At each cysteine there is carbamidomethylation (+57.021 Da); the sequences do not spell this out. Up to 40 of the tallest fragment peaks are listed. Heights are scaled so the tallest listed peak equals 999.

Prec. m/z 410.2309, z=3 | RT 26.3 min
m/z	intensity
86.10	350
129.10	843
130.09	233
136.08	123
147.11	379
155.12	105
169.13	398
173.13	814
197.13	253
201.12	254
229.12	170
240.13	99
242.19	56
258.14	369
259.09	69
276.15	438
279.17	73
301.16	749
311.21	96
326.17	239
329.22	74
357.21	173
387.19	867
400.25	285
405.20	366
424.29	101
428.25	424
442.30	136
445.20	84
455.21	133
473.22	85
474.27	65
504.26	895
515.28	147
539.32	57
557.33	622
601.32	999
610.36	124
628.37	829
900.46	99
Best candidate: SLKLDAPVEEK (99%)
Elemental formula: C54H93N13O19
Calculated mass: 1227.6711 Da
Matched intensity: 92%
Cleavages seen: 9 of 10
Source protein: Upf1 domain-containing protein (SMACR_07821, A0A8S8ZTA6)
Position in protein: 86-96
Taxon: Sordaria macrospora
Neutral mass: 1227.671 Da
What each peak is: [(147.11, "y1 +K"), (276.15, "y2 +E"), (405.20, "y3 +E"), (504.26, "y4 +V"), (601.32, "y5 +P"), (301.16, "y5^2+"), (900.46, "y8 +LDA"), (201.12, "b2 +SL"), (329.22, "b3 +K"), (442.30, "b4 +L"), (557.33, "b5 +D"), (279.17, "b5^2+"), (628.37, "b6 +A"), (129.10, "y1-H2O"), (130.09, "y1-NH3"), (258.14, "y2-H2O"), (387.19, "y3-H2O"), (311.21, "b3-H2O"), (424.29, "b4-H2O"), (539.32, "b5-H2O"), (610.36, "b6-H2O"), (173.13, "a2"), (169.13, "internal-PV-CO"), (197.13, "internal-PV"), (229.12, "internal-LD"), (242.19, "internal-LK"), (259.09, "internal-EE"), (326.17, "internal-PVE"), (357.21, "internal-KLD"), (428.25, "internal-KLDA"), (455.21, "internal-PVEE"), (86.10, "imm(L/I)")]

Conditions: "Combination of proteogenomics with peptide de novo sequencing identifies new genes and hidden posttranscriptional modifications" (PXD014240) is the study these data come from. The sample was obtained from Sordaria macrospora. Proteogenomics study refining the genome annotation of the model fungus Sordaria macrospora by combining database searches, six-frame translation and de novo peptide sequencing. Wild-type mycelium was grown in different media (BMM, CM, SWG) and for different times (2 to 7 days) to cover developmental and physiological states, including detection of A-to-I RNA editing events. Recorded for this sample: strain: R19027 (wild type); genotype: wild type; genome: PRJNA391581; material: mycelium; time: 7 days; medium: BMM liquid medium; method: trypsin digestion, pH 8. Digestion protease: trypsin.